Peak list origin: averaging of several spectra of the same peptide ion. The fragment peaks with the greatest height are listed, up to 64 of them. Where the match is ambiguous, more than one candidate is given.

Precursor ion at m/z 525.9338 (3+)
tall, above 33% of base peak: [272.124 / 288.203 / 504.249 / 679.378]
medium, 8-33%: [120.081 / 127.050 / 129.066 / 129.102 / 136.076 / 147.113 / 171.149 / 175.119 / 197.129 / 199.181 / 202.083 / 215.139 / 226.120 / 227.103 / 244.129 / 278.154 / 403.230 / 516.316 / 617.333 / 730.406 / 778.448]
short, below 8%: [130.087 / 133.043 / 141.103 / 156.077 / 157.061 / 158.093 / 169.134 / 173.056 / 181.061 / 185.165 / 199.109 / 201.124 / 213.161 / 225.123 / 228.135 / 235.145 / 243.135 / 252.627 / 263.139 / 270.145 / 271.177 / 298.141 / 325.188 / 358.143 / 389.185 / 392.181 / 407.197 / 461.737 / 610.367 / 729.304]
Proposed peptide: SNIQC(cam)GSVLLPEMK (prob. 0.99)
PTMs: carbamidomethylation on C5; Chemical formula: C66H114N18O22S2; Protein: Metalloprotease PmbA (pmbA, P0AFK0)
Peaks accounted for: y1-18 = 129.102, y1-17 = 130.087, imm(C(cam)) = 133.043, y1 = 147.113, b2 = 202.083, int GSV-18 = 226.120, int GSV = 244.129, y4^2 = 252.627, y2 = 278.154, b3-17 = 298.141, int PEM = 358.143, y3-18 = 389.185, y3 = 407.197, y4 = 504.249, y5 = 617.333, b7-18 = 729.304

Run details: In terms of species, the sample is from Escherichia coli. Ions fragmented via HCD.